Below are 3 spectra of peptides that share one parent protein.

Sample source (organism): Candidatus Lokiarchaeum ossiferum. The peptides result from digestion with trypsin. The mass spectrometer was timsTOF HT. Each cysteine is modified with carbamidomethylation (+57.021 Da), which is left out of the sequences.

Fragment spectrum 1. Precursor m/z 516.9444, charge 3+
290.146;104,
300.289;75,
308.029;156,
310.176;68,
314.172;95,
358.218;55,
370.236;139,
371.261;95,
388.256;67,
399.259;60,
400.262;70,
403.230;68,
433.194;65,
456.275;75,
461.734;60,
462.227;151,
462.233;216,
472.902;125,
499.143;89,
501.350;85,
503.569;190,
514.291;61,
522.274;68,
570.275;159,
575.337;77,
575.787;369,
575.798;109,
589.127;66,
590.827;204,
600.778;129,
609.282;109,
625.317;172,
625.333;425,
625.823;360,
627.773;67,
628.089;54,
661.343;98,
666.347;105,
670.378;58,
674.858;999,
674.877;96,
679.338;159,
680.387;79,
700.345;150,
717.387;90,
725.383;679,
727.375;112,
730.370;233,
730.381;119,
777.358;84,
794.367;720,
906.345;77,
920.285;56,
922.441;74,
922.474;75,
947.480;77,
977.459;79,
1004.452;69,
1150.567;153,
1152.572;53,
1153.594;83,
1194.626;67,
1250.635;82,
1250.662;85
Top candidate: VTVVDIKDEFIDR (prob. 99%)
Identified fragments:
290.146 y2
314.172 internal VVD
399.259 b4
403.230 y3
461.734 y7++
514.291 b5
575.787 y9++
625.317 y10++
666.347 y11-NH3++
674.858 y11++
679.338 y5
725.383 y12++
794.367 y6
922.474 y7
1150.567 y9

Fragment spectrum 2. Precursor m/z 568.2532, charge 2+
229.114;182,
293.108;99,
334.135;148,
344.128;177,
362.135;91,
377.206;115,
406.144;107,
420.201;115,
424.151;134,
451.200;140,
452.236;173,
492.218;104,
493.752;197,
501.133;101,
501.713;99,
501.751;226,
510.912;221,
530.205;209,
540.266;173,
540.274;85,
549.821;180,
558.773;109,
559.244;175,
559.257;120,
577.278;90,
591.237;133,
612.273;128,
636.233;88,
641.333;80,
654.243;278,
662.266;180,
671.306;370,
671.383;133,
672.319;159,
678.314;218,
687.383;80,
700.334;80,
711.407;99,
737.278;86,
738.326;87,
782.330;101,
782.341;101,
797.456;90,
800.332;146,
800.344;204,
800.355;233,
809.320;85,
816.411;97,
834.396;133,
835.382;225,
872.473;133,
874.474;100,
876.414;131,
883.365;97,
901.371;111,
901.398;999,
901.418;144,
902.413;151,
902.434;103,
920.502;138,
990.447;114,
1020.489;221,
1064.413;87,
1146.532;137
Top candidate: AYTEMYETK (prob. 99%)
Identified fragments:
344.128 internal TEM-H2O
362.135 internal TEM
377.206 y3
406.144 internal EMY-H2O
424.151 internal EMY
451.200 y7++
540.266 y4
559.244 prec-H2O++
671.306 y5
782.341 y6-H2O
800.355 y6
901.398 y7

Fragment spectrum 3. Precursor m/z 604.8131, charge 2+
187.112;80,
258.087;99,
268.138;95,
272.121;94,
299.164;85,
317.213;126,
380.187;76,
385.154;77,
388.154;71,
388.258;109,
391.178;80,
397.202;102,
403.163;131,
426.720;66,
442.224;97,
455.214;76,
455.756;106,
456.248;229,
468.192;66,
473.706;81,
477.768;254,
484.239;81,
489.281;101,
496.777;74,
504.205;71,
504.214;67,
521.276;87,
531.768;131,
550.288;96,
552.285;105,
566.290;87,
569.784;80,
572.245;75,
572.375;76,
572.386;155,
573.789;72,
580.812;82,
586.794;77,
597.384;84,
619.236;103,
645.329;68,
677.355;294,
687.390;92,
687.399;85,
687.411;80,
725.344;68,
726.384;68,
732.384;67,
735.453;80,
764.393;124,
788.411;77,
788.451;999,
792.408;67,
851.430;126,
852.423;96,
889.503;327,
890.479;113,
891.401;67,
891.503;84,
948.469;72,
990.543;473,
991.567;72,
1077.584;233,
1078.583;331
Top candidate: MSTTTDLAAAVK (prob. 99%)
Identified fragments:
317.213 y3
388.258 y4
403.163 b4-H2O
504.214 b5-H2O
572.375 y6
619.236 b6-H2O
687.399 y7
788.451 y8
889.503 y9
990.543 y10
1077.584 y11

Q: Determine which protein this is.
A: Fatty acid oxidation complex subunit alpha (NEF87_005038, A0ABY6HZE6).

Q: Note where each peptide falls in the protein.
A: VTVVDIKDEFIDR (29-41), MSTTTDLAAAVK (72-83), AYTEMYETK (269-277).

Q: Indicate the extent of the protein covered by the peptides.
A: 9% of the sequence (34 out of 389 residues).